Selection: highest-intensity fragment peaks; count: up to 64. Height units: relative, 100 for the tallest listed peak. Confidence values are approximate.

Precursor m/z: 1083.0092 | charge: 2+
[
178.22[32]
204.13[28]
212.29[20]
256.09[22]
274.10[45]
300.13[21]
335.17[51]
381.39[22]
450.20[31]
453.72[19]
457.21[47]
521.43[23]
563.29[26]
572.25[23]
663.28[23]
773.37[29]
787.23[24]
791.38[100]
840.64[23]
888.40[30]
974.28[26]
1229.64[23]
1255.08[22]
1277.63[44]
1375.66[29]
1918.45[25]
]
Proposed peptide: N(+0.98)GTLEEKDPFELPMIDMGK - fairly high, 85%
Mods: deamidation on N1
Molecular formula: C94H149N21O33S2
Monoisotopic mass: 2164.0068 Da
Matched intensity: 56%
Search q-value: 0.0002
Source protein: Uncharacterized protein (Fjoh_2068, A5FI74)
Protein positions: 174-192
Taxon: Flavobacterium johnsoniae
Observed mass: 2164.004 Da
Stretches of unproven order: N1-T3, L4-K7, P9-L12, P13-M14, G18-K19
Matched peaks:
[
178.22[32] [unknown]
204.13[28] [y2]
212.29[20] [unknown]
256.09[22] [b3-H2O]
274.10[45] [b3]
300.13[21] [unknown]
335.17[51] [y3]
381.39[22] [unknown]
450.20[31] [y4]
453.72[19] [unknown]
457.21[47] [internal PMID]
521.43[23] [unknown]
563.29[26] [y5]
572.25[23] [unknown]
663.28[23] [unknown]
773.37[29] [b7]
787.23[24] [unknown]
791.38[100] [y7]
840.64[23] [unknown]
888.40[30] [b8]
974.28[26] [unknown]
1229.64[23] [unknown]
1255.08[22] [unknown]
1277.63[44] [y11]
1375.66[29] [unknown]
1918.45[25] [unknown]
]

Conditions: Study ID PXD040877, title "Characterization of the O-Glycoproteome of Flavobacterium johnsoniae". The biological material was derived from Flavobacterium johnsoniae UW101. Sample details: strain: UW101; extract: SDS-PAGE gel bands, trypsin digest. Peptides were generated by digestion with trypsin. The data come from Orbitrap Fusion Lumos.